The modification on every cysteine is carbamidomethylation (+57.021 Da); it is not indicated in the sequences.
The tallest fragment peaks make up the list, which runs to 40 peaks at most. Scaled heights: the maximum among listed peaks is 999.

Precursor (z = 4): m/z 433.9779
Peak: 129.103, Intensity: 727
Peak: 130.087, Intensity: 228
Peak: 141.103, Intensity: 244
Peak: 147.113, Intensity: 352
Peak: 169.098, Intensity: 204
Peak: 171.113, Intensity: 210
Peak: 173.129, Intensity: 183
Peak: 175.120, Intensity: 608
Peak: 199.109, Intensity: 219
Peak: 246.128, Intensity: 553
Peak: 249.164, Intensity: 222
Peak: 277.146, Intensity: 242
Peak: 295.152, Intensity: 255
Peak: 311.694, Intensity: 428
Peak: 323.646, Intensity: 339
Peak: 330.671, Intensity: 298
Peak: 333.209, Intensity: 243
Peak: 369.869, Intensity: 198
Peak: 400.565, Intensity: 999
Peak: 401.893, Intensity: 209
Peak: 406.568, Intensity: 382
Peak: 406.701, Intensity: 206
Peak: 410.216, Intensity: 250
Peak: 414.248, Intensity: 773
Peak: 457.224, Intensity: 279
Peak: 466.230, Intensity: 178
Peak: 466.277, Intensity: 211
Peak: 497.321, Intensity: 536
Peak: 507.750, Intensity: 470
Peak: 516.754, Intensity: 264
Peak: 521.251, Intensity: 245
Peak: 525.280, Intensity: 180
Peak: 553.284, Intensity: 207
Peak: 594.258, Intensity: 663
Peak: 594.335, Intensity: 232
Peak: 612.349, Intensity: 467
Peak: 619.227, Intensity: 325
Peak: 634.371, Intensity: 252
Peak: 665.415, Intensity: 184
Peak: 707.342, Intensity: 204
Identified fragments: y1 at 175.120 | b5^2+ at 295.152 | b6^2+ at 330.671 | y4 at 414.248 | b9-H2O^2+ at 466.230 | b10-H2O^2+ at 516.754 | y6-H2O at 594.335 | y6 at 612.349
Candidate: RSHHAASTTTAPTPAAR, probability 90%
Theoretical neutral mass: 1731.8765 Da; Error: +3.5 ppm; Explained intensity: 23%; From protein: E3 ubiquitin-protein ligase HUWE1 (HUWE1, Q7Z6Z7); Residues: 1083-1099; Organism: Homo sapiens; Measured neutral mass: 1731.882 Da; Stretches of unproven order: R1-A5, S7-A11, P12-T13, P14-A16

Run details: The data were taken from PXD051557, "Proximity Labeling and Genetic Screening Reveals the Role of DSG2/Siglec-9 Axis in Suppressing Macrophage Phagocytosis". Species: Homo sapiens. Conditions of this sample: strain: A375 melanoma cell line; material: cells; extract: streptavidin enrichment of biotinylated proteins. Enzyme: trypsin. Peptides were fragmented with HCD and the spectra were recorded on Q Exactive.